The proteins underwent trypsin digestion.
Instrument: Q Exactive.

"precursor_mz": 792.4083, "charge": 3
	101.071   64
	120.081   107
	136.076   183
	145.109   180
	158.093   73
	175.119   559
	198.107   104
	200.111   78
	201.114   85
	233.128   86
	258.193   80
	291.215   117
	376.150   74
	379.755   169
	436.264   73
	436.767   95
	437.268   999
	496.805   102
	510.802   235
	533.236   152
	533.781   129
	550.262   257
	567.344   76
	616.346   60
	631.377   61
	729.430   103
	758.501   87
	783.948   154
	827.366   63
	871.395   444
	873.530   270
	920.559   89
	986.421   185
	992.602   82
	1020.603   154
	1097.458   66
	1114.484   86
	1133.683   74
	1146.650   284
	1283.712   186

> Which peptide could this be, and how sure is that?
  (+144.10)-LIK(+144.10)DDFLQQN(+0.98)GYTPYDR | 99%

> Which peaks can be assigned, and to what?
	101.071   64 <Imm-Q>
	120.081   107 <Imm-F>
	136.076   183 <Imm-Y>
	145.109   180 <cleaved tag>
	158.093   73 <y1-NH3>
	175.119   559 <y1>
	198.107   104 <n/a>
	200.111   78 <n/a>
	201.114   85 <n/a>
	233.128   86 <n/a>
	258.193   80 <b1>
	291.215   117 <n/a>
	376.150   74 <PYD internal>
	379.755   169 <b4^2+>
	436.264   73 <n/a>
	436.767   95 <n/a>
	437.268   999 <b5^2+>
	496.805   102 <n/a>
	510.802   235 <b6^2+>
	533.236   152 <y4-NH3>
	533.781   129 <n/a>
	550.262   257 <y4>
	567.344   76 <b7^2+>
	616.346   60 <IK(+144.10)DD internal>
	631.377   61 <b8^2+>
	729.430   103 <n/a>
	758.501   87 <b4>
	783.948   154 <n/a>
	827.366   63 <n/a>
	871.395   444 <y7>
	873.530   270 <b5>
	920.559   89 <n/a>
	986.421   185 <y8>
	992.602   82 <a6>
	1020.603   154 <b6>
	1097.458   66 <y9-NH3>
	1114.484   86 <y9>
	1133.683   74 <b7>
	1146.650   284 <n/a>
	1283.712   186 <n/a>

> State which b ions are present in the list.
b1, b4, b5, b6, b7 and b8.

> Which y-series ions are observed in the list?
y1, y4, y7, y8 and y9.

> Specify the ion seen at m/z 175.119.
m/z 175.119 is assigned as y1, that is, the last residue (R), charge 1+.